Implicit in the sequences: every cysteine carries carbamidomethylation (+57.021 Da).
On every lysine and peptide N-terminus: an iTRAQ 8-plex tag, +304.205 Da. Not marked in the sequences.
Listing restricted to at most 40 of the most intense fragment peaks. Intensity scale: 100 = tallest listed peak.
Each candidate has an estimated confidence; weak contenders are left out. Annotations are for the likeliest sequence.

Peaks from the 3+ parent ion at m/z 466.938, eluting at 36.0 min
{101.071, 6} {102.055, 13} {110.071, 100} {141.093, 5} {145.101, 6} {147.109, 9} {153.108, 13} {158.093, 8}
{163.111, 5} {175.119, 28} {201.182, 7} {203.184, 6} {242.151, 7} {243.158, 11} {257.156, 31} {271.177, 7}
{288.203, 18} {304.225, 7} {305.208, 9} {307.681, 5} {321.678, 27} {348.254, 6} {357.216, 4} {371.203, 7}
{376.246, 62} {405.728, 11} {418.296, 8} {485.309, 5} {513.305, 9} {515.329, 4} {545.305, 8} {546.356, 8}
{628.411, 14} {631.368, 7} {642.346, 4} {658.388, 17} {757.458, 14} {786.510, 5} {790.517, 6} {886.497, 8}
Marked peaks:
| m/z | ion |
|---|---|
| 175.12 | y1 |
| 288.20 | y2 |
| 545.31 | y4 |
| 658.39 | y5 |
| 757.46 | y6 |
| 886.50 | y7 |
| 376.25 | b1 |
| 513.31 | b2 |
| 257.16 | b2^2 |
| 642.35 | b3 |
| 321.68 | b3^2 |
| 158.09 | y1-NH3 |
| 271.18 | y2-NH3 |
| 348.25 | a1 |
| 485.31 | a2 |
| 242.15 | internal-LQ |
| 101.07 | immonium Q |
| 102.06 | immonium E |
| 110.07 | immonium H |
Possible identities:
* AHEVLQELR: 99%
PTMs: only the fixed ones; Formula: C54[13C]7H103N18[15N]O18; Intensity explained: 71%; Cleavages seen: 7 of 8; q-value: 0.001; Precursor neutral mass: 1397.792 Da; Order not fixed by the main ion series: Q6-E7

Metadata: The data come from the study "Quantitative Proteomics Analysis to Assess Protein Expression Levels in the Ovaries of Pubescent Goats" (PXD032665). organism=Capra hircus. Digest: trypsin. The mass spectrometer was Q Exactive HF.